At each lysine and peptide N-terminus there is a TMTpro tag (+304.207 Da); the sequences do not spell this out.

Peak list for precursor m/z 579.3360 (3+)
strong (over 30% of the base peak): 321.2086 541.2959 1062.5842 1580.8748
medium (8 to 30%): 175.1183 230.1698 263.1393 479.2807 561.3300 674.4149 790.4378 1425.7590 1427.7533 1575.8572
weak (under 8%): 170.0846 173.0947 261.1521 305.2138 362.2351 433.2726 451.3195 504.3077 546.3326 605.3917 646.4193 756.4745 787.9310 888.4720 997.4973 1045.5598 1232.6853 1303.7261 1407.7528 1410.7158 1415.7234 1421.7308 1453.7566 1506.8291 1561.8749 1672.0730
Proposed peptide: GAAGLP[Oxidation]GP[Oxidation]KGDR
Certainty: favoured
Assignments: 175.1183 (y1); 305.2138 (tag ion); 362.2351 (b1); 433.2726 (b2); 504.3077 (b3); 561.3300 (b4); 646.4193 (a5); 674.4149 (b5); 1045.5598 (y7-NH3); 1062.5842 (y7); 1232.6853 (y9); 1303.7261 (y10); 1561.8749 (b11)

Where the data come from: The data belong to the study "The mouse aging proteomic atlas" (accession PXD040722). Taxonomy: Mus musculus. Proteomic atlas of aging across eight mouse tissues (aorta, brain, heart, kidney, liver, lung, gastrocnemius muscle, abdominal skin) from male mice aged 6, 15, 24 and 30 months, with 4 biological replicates per age. Whole-tissue lysates and, for five tissues, a low-soluble protein-enriched fraction were analysed with TMT16plex labelling, so each multiplexed run combines all ages. Sample details: strain: C57BL/6J; genotype: wild type; mixed in run: ages 6, 15, 24 and 30 months. Digestion of the proteins employed trypsin. Acquisition instrument: Orbitrap Fusion Lumos.